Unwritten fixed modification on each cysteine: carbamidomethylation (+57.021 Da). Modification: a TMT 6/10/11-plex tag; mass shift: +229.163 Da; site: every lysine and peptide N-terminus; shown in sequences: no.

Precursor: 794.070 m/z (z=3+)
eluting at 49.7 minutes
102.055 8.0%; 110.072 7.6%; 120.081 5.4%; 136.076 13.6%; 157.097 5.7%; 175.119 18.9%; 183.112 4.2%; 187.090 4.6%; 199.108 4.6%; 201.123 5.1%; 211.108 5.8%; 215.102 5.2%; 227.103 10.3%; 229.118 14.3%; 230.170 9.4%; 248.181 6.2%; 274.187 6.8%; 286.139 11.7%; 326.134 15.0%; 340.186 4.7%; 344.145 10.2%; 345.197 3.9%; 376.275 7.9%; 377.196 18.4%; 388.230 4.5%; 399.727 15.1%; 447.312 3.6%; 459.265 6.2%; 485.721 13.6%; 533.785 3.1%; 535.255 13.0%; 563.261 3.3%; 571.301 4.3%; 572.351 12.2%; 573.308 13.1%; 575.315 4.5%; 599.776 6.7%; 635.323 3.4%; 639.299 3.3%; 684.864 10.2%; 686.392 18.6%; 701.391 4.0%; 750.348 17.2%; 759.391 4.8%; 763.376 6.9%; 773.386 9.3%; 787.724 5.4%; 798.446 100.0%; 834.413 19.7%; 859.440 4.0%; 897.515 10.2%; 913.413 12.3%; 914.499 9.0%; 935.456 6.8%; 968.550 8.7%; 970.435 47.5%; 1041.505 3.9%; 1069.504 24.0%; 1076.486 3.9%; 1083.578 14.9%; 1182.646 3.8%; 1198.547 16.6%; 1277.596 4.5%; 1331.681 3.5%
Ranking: {"EFEDYGVEVDAVPELAAAAR": "99%"}
PTMs: only the fixed ones; Monoisotopic mass: 2379.1797 Da; Bonds covered: 15 of 19; Order not fixed by the main ion series: E1-E3
Peak labels: 102.055 imm. E, 120.081 imm. F, 136.076 imm. Y, 157.097 GV internal, 175.119 y1+, 199.108 PE-CO internal, 201.123 VE-CO internal, 211.108 VE-H2O internal, 215.102 VD internal, 227.103 PE internal, 229.118 VE internal, 230.170 whole tag, 286.139 GVE internal, 326.134 EVD-H2O internal, 340.186 PEL internal, 344.145 EVD internal, 388.230 y4+, 399.727 y8++, 459.265 y5+, 533.785 y11-NH3++, 572.351 y6+, 635.323 b3+, 701.391 y7+, 750.348 b4+, 798.446 y8+, 897.515 y9+, 913.413 b5+, 968.550 y10+, 970.435 b6+, 1041.505 a7+, 1069.504 b7+, 1083.578 y11+, 1182.646 y12+, 1198.547 b8+

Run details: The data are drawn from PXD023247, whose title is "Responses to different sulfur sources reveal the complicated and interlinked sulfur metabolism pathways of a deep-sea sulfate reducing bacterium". The sample derives from Oceanidesulfovibrio marinus. Sample details: run type: fraction series; strain: CS1; material: cells. Digestion was done with trypsin. Setup: Q Exactive Plus, HCD.